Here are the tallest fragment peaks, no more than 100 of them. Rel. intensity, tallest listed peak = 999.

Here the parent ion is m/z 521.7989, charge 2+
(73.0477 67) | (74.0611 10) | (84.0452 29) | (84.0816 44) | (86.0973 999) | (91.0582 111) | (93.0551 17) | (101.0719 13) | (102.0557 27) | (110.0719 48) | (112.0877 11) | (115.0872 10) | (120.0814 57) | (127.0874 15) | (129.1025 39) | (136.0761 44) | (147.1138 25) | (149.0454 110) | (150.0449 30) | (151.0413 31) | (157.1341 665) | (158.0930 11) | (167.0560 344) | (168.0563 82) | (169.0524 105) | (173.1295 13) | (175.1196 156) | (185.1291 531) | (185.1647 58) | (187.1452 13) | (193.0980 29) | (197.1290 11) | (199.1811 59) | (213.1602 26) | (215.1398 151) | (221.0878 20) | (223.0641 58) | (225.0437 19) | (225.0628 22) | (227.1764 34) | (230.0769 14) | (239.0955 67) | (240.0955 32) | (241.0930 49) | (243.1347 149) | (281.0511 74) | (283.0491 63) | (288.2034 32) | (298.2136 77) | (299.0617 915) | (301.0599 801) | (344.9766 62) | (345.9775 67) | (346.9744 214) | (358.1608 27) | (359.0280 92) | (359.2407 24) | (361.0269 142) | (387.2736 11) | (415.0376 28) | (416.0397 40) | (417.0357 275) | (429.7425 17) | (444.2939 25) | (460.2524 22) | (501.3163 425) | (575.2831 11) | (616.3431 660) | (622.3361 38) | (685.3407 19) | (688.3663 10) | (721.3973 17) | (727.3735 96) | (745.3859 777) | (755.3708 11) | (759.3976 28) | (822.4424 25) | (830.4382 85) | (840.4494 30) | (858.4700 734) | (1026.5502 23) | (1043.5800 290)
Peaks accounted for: y1 at 175.1196; y2 at 288.2034; y3 at 387.2736; y4 at 444.2939; y5 at 501.3163; y6 at 616.3431; y7 at 745.3859; y8 at 858.4700; y8 2+ at 429.7425; b2 at 185.1291; b3 at 298.2136; y1-NH3 at 158.0930; y7-H2O at 727.3735; a2 at 157.1341; int VI-CO at 185.1647; int LL-CO at 199.1811; int VI at 213.1602; int LE-CO at 215.1398; int LL at 227.1764; int DGG at 230.0769; int LE at 243.1347; int LED at 358.1608; imm. E-H2O at 84.0452; imm. L/I at 86.0973; imm. E at 102.0557; imm. R-NH3 at 112.0877
Best hit: ALLEDGGVIR
Chance of being right: 0.99
Next best: -
Elemental formula: C45H79N13O15; Error: +1.3 ppm; Backbone bonds with an ion: 8 of 9; Protein: Recombination-associated protein RdgC (rdgC, A0ABD0BTH9); Location: 204-213

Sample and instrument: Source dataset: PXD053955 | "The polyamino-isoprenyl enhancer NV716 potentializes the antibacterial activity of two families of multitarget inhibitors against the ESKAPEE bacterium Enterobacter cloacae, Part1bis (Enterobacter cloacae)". This sample is of Enterobacter cloacae origin. Sample conditions: strain: ATCC 23355; material: cell lysate; extract: streptavidin enrichment of click-labelled proteins. enzyme=trypsin. The experiment used Q Exactive Plus as its mass spectrometer. Processing: isotope clusters collapsed and converted to charge 1; other peaks left as measured.